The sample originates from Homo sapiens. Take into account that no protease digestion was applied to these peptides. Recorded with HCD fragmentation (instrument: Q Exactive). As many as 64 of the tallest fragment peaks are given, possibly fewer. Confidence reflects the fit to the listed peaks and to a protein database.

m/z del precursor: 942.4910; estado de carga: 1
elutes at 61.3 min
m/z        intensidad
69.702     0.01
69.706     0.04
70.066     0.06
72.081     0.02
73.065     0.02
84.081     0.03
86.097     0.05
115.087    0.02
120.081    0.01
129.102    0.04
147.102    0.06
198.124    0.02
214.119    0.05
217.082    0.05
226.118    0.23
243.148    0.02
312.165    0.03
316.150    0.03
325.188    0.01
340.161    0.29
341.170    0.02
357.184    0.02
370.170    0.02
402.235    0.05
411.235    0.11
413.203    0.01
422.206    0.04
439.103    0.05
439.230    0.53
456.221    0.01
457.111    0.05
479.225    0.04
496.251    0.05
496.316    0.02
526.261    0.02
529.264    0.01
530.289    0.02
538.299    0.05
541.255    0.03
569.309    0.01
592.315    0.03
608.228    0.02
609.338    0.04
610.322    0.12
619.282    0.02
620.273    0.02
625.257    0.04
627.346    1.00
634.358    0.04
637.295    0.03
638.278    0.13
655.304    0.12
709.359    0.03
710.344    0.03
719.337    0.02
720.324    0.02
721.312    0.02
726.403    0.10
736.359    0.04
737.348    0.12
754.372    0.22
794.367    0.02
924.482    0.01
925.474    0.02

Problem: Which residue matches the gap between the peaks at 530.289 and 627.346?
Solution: Peak-to-peak difference 97.057; matches proline (P), residue mass 97.053.

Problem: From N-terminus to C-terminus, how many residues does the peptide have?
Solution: 9 residues in total.

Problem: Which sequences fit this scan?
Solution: SEVPQNVGL
P(correct): 99%

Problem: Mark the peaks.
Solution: imm P = 70.066 | imm V = 72.081 | imm L/I = 86.097 | internal PQ-CO = 198.124 | internal NV = 214.119 | b2 = 217.082 | internal PQ = 226.118 | b3 = 316.150 | internal VPQ = 325.188 | internal PQN = 340.161 | y4 = 402.235 | b4 = 413.203 | internal VPQN = 439.230 | internal PQNVG = 496.251 | y5 = 530.289 | y6-NH3 = 610.322 | y6 = 627.346 | b6-H2O = 637.295 | b6-NH3 = 638.278 | b6 = 655.304 | b7-H2O = 736.359 | b7-NH3 = 737.348 | b7 = 754.372 | b8-NH3 = 794.367 | p-H2O = 924.482

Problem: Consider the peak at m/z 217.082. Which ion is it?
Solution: Peak at m/z 217.082, assigned b2: the first 2 residues (SE), charge 1+.

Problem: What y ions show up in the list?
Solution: y4, y5 and y6.

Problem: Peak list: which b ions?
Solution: b2, b3, b4, b6 and b7.